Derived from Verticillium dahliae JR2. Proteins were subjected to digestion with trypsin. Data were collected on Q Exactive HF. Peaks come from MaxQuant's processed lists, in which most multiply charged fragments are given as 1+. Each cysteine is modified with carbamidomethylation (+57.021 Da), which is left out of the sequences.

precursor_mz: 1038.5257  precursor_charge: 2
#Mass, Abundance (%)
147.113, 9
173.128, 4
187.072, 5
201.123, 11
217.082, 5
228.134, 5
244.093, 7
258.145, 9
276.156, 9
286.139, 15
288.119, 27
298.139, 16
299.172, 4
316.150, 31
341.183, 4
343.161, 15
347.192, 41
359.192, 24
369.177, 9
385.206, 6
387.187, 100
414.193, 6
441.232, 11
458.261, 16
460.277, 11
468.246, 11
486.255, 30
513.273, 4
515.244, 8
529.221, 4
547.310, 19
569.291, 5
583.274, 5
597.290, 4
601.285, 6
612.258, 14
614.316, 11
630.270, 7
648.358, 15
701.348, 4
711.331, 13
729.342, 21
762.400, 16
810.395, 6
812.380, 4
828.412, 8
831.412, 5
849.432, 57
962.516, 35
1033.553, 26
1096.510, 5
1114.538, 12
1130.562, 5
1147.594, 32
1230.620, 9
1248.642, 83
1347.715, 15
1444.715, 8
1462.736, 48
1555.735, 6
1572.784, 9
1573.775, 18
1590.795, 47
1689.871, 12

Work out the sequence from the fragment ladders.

Taking the precursor at m/z 1038.5257 with its charge of 2+, we get a neutral mass of 2075.037 Da.

Reading from the C-terminal end, the y series starts at water plus a proton (19.018):
y1 147.113: +128.095 = K
y2 276.156: +129.043 = E
y3 347.192: +71.036 = A
y4 460.277: +113.085 = L/I
y5 547.310: +87.033 = S
y6 648.358: +101.048 = T
y7 762.400: +114.042 = N
y8 849.432: +87.032 = S
y9 962.516: +113.084 = L/I
y10 1033.553: +71.037 = A
y11 1147.594: +114.041 = N
y12 1248.642: +101.048 = T
y13 1347.715: +99.073 = V
y14 1462.736: +115.021 = D
y15 1590.795: +128.059 = Q
y16 1689.871: +99.076 = V
The whole peptide (MH+) lies 386.17 above the last y ion, matching a stretch that the mass alone does not identify

b-ion series, N-terminus onward, starting at 1.007 (a proton):
b2 201.123: +200.116 = a gap consistent with L/I + S, or T + V
b3 316.150: +115.027 = D
b4 387.187: +71.037 = A
b5 486.255: +99.068 = V
b6 614.316: +128.061 = Q
b7 729.342: +115.026 = D
b8 828.412: +99.070 = V
b? 1114.538: +286.126 = a stretch that the mass alone does not identify

From these steps alone: [200.116 Da]DAVQDVTNALSNTSLAEK. L stands for leucine or isoleucine, which have the same mass.

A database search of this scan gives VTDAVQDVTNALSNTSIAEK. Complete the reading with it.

200.116 Da is VT, whose residues add up to 200.116.
Calculated mass 2075.038 Da; observed 2075.037 Da.

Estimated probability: 99%
Peak assignments: 147.11 is y1, 173.13 is a2, 187.07 is int(DA), 201.12 is b2, 217.08 is int(TD), 228.13 is int(VQ), 244.09 is int(QD), 258.15 is y2-H2O, 276.16 is y2, 286.14 is int(DAV), 288.12 is int(TDA), 298.14 is b3-H2O, 299.17 is int(AVQ), 316.15 is b3, 343.16 is int(VQD), 347.19 is y3, 359.19 is a4, 369.18 is b4-H2O, 387.19 is b4, 458.26 is a5, 460.28 is y4, 468.25 is b5-H2O, 486.26 is b5, 547.31 is y5, 597.29 is b6-NH3, 614.32 is b6, 648.36 is y6, 701.35 is a7, 711.33 is b7-H2O, 729.34 is b7, 762.40 is y7, 810.40 is b8-H2O, 828.41 is b8, 849.43 is y8, 962.52 is y9, 1033.55 is y10, 1114.54 is b11, 1130.56 is y11-NH3, 1147.59 is y11, 1248.64 is y12, 1347.72 is y13, 1462.74 is y14, 1572.78 is y15-H2O, 1573.78 is y15-NH3, 1590.80 is y15, 1689.87 is y16